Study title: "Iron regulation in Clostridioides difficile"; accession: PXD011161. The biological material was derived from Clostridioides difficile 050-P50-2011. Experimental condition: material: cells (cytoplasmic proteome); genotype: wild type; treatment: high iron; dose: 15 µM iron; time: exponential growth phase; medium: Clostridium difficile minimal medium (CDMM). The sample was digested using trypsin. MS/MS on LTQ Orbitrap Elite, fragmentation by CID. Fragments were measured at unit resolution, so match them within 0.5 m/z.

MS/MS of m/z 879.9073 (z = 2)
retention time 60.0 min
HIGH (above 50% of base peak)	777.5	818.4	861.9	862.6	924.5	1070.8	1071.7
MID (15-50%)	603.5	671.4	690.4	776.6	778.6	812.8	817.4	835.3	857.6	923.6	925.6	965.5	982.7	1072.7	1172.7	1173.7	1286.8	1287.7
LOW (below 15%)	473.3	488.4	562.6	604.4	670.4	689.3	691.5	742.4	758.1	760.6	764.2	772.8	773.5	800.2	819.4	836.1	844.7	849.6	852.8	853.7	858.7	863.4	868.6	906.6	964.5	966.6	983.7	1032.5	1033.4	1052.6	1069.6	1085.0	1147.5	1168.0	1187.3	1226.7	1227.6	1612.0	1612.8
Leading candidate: VDEENTFFSSN[+0.9840]EIVK
Confidence: probable
Mods: deamidation on N11 | Theoretical neutral mass: 1757.7996 Da | Intensity explained: 61% | Cleavages seen: 8 of 14
Ions assigned: y4 (488.4) | y5 (603.5) | y6 (690.4) | y7 (777.5) | y8 (924.5) | y9 (1071.7) | y10 (1172.7) | y11 (1286.8) | b4 (473.3) | b7 (835.3) | b8 (982.7) | b9 (1069.6) | y7-NH3 (760.6) | y8-H2O (906.6) | b6-H2O (670.4) | b6-NH3 (671.4) | b7-H2O (817.4) | b7-NH3 (818.4) | b8-H2O (964.5) | b8-NH3 (965.5) | b9-NH3 (1052.6) | y5 iso1 (604.4) | y6 iso1 (691.5) | y7 iso1 (778.6) | b7-NH3 iso1 (819.4) | b7 iso1 (836.1) | y8 iso1 (925.6) | b8-NH3 iso1 (966.6) | b8 iso1 (983.7) | y9 iso1 (1072.7) | y10 iso1 (1173.7) | y11 iso1 (1287.7)